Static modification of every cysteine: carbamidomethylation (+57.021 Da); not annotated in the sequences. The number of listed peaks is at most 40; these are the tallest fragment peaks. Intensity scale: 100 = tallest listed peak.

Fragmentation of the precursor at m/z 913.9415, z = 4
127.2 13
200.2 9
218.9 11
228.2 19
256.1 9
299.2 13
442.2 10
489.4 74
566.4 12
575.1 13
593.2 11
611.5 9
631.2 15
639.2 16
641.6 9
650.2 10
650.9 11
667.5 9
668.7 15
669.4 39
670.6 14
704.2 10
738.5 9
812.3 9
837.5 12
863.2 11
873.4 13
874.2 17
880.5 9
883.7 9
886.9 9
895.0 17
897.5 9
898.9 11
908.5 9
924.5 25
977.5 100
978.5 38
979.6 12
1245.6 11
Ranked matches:
1. NLAGGQQPASPGTVGAMNNVGAGQGVGNK[Carbamyl]PGSDQTSSAK (confidence 30%)
Measured neutral mass: 3651.737 Da
Assigned peaks: a2 or y2-H2O = 200.2, b2 = 228.2, b3 = 299.2, y10^2 = 489.4, y11^2 = 575.1, b7 = 669.4, b7 iso1 = 670.6, b16^2 = 704.2, y15^2 or a8 = 738.5, b9 = 837.5, y9 = 880.5, b19^2 = 883.7, y19^2 = 895.0, b10 = 924.5, y10 = 977.5, y10 iso1 = 978.5, y12-NH3 = 1245.6

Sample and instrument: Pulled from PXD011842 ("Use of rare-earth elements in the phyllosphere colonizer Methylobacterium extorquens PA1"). This one is from Methylorubrum extorquens PA1. Recorded for this sample: strain: PA1; material: bacterial cells; setting: in planta (Arabidopsis thaliana phyllosphere). The digestion used trypsin. Spectra from Orbitrap Fusion, fragmentation method HCD. MS2 resolution: low (0.5 m/z tolerance).